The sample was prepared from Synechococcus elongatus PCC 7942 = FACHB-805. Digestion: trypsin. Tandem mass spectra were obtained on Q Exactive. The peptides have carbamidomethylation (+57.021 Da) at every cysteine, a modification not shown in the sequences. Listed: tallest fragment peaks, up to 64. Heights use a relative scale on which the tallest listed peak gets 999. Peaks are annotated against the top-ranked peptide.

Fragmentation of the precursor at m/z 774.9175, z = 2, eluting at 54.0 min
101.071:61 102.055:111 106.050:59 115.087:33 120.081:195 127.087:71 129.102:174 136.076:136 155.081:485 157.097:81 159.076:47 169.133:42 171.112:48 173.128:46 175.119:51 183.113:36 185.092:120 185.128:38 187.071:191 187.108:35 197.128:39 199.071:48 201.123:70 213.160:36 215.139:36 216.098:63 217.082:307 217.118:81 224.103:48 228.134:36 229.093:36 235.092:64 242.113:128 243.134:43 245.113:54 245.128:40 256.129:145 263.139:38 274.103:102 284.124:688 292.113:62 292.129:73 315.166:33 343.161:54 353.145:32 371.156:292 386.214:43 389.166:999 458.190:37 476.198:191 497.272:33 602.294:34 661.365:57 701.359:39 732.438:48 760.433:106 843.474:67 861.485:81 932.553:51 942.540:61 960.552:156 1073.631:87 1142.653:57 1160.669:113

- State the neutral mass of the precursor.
  Applying (m/z − 1.00728) × 2 yields 1547.820 Da.

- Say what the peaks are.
  106.050 y1 +S; 235.092 y2 +E; 292.113 y3 +G; 389.166 y4 +P; 476.198 y5 +S; 661.365 b6; 760.433 b7 +V; 861.485 b8 +T; 960.552 b9 +V; 1073.631 b10 +L; 1160.669 b11 +S; 217.082 y2-H2O; 274.103 y3-H2O; 371.156 y4-H2O; 458.190 y5-H2O; 843.474 b8-H2O; 942.540 b9-H2O; 1142.653 b11-H2O; 732.438 a7; 932.553 a9; 127.087 PG-CO internal; 155.081 PG internal; 157.097 SP-CO internal; 159.076 GE-CO internal; 171.112 LG internal; 173.128 VT-CO internal; 183.113 VT-H2O internal; 185.092 SP internal; 187.071 GE internal; 201.123 VT internal; 213.160 VL internal; 216.098 SQ internal; 224.103 SPG-H2O internal; 228.134 QV internal; 242.113 SPG internal; 284.124 PGE internal; 292.129 GFS internal; 315.166 SQV internal; 101.071 Imm-Q; 102.055 Imm-E; 120.081 Imm-F

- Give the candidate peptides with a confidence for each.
  KLGFSQVTVLSPGES
Estimated probability: 0.99

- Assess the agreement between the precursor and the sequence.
  The mass error is +0.6 ppm, as the calculated m/z is 774.9170.

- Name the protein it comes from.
  Metallo-beta-lactamase domain-containing protein (Synpcc7942_0805, Q31Q32), residues 92 to 106.

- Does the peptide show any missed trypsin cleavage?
  It contains 1, located after K1.

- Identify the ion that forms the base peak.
  m/z 389.166 represents y4, namely the last 4 residues (PGES), charge 1+.